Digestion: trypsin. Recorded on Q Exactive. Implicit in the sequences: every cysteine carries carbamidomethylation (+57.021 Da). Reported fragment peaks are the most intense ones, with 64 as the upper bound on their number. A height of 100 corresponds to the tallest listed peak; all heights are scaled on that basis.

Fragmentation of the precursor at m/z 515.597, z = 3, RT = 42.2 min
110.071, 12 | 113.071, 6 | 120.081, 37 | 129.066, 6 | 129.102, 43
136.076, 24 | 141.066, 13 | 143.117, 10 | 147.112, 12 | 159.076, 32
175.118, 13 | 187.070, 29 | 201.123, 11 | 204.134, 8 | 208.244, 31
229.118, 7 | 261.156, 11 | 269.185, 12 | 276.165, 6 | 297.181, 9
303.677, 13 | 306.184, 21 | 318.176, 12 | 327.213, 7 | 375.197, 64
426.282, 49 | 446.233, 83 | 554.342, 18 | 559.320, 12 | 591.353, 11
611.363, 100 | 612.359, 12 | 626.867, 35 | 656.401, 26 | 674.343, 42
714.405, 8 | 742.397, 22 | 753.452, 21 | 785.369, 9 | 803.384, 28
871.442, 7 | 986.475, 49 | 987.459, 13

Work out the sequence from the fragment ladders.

The precursor sits at m/z 515.597 with charge 3+, so the neutral mass is 1543.769 Da.

Reading from the C-terminal end, the y series starts at water plus a proton (19.018):
y1 147.112: +128.094 = K
y2 204.134: +57.022 = G
y3 261.156: +57.022 = G
y4 318.176: +57.020 = G
y5 375.197: +57.021 = G
y6 446.233: +71.036 = A
y7 559.320: +113.087 = L/I
y8 674.343: +115.023 = D
y9 803.384: +129.041 = E
Mass difference, last y ion to MH+: 741.39 = residues left unassigned

Series: b; read from: N-terminus; start: a proton (1.007):
b 327.213: +326.206 = residues left unassigned
b 426.282: +99.069 = V
b 554.342: +128.060 = Q
b 611.363: +57.021 = G
b 742.397: +131.034 = M
b 871.442: +129.045 = E
b 986.475: +115.033 = D

Partial sequence: [326.206]VQGMEDLAGGGGK. L = Leu or Ile.

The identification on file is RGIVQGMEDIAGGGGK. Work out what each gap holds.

326.206 = RGI (calculated 326.207)
Its calculated mass is 1543.778 Da, and the precursor gives 1543.769.

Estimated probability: 0.99
Annotated peaks:
m/z 611.363: b6
m/z 446.233: y6
m/z 375.197: y5
m/z 426.282: b4
m/z 986.475: b9
m/z 129.102: y1-H2O
m/z 674.343: y8
m/z 803.384: y9
m/z 742.397: b7
m/z 306.184: b6++
m/z 554.342: b5
m/z 318.176: y4
m/z 147.112: y1
m/z 559.320: y7
m/z 261.156: y3
m/z 201.123: int. DI-CO
m/z 297.181: b6-H2O++
m/z 785.369: y9-H2O
m/z 204.134: y2
m/z 714.405: a7
m/z 871.442: b8
m/z 327.213: b3
m/z 229.118: int. DI
m/z 129.066: int. AG